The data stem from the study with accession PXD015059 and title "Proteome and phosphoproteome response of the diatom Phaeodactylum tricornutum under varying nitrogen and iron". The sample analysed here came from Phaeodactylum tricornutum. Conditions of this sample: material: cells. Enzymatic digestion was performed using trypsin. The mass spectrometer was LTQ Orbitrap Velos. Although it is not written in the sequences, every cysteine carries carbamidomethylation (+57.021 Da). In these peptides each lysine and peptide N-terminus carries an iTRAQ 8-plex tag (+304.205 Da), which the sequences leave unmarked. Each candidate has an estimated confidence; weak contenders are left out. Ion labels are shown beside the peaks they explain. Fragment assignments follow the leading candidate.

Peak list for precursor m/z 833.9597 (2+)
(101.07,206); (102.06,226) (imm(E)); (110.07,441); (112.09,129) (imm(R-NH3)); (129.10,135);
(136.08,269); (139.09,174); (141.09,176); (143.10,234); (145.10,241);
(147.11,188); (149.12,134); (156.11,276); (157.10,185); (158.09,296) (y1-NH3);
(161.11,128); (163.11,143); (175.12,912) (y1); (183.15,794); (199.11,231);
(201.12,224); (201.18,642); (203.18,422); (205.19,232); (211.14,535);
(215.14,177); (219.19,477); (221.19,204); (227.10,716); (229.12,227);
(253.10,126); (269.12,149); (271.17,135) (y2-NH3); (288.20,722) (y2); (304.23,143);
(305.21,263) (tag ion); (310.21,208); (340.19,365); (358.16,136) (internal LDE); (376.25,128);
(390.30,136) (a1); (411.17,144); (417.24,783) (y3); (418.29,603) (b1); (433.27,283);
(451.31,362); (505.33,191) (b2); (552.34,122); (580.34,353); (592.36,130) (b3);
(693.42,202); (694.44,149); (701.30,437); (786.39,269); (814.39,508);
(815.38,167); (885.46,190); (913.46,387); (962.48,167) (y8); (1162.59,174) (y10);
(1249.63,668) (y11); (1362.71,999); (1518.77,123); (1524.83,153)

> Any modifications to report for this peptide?
None.

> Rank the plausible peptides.
LSSLESTLDELR
Match confidence: 99%

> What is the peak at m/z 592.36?
m/z 592.36 represents b3, namely the first 3 residues (LSS), charge 1+.